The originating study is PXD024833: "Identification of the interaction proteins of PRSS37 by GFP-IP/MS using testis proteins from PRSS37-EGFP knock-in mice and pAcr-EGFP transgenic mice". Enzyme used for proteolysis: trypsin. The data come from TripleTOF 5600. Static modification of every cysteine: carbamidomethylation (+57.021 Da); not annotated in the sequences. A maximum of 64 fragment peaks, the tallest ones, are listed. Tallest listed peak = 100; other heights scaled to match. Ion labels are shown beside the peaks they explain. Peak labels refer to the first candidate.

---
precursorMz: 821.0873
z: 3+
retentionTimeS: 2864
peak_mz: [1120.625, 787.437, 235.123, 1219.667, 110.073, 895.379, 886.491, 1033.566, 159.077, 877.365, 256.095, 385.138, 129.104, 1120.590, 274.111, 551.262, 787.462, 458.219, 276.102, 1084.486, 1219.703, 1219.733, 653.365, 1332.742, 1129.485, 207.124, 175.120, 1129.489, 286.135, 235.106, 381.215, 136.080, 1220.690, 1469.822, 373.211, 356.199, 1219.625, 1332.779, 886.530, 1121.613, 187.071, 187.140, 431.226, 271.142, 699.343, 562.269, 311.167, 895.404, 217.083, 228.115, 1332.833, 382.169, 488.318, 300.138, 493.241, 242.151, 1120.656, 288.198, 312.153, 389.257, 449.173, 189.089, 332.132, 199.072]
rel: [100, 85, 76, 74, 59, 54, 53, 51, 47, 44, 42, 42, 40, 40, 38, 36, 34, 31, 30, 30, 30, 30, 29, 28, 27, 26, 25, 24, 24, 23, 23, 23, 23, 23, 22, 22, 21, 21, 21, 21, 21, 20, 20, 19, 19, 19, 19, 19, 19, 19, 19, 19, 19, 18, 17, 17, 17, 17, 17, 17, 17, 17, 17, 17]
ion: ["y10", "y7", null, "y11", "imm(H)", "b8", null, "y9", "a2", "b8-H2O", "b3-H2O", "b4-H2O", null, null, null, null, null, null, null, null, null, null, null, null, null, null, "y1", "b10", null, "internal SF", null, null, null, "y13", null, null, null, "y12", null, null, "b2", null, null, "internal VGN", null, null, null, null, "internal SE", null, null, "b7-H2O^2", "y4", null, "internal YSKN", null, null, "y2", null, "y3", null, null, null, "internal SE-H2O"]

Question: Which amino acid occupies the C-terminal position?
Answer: R, arginine.

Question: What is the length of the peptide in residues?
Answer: 22 residues.

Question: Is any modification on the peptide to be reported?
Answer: Modifications to report: none.

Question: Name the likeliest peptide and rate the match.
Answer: DASEYSKNPHIVSFVGNQVTIR
Probability correct: 0.99
Also possible: none in contention

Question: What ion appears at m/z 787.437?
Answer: m/z 787.437 is labelled y7, which refers to the last 7 residues (GNQVTIR), charge 1+.